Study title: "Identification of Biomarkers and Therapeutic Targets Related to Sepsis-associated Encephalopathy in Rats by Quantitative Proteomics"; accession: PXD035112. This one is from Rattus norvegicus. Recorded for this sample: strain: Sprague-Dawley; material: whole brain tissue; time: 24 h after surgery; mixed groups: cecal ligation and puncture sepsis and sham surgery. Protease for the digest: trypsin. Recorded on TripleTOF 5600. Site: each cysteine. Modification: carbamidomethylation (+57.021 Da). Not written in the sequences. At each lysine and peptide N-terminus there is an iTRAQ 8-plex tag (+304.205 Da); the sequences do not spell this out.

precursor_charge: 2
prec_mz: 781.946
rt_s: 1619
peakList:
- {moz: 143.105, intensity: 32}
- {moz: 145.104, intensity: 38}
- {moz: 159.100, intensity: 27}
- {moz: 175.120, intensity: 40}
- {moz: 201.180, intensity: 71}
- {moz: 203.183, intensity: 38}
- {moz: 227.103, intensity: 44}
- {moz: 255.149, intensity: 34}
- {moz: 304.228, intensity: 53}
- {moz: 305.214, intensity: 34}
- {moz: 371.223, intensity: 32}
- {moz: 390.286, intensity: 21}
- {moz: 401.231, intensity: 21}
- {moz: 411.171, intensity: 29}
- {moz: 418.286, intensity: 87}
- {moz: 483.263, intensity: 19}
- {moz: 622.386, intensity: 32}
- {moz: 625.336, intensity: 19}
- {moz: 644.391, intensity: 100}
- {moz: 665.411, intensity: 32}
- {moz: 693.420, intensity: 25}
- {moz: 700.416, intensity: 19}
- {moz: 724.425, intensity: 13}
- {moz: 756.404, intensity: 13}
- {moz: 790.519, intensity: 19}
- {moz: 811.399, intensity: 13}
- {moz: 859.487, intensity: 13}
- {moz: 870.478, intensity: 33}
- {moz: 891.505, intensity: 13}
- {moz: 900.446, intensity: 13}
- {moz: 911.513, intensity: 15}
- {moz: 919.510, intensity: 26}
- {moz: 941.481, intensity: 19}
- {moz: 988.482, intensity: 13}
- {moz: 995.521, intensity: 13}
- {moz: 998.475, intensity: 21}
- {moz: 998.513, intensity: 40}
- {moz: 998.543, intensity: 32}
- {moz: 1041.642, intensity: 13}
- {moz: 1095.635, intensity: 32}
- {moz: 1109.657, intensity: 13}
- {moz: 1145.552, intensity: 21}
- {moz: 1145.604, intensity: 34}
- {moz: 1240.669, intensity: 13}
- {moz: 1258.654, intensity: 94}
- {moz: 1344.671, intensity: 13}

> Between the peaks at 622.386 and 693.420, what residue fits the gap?
The gap equals 71.034 and corresponds to alanine (A), which has a residue mass of 71.037.

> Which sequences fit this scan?
1. LFGAPEPSTIAR (near certain, 99%)

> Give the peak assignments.
175.120 = y1+, 305.214 = tag ion, 622.386 = b3+, 693.420 = b4+, 870.478 = y8+, 919.510 = b6+, 998.513 = y10+, 998.543 = b7-H2O+, 1145.604 = y11+

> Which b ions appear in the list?
b3, b4 and b6.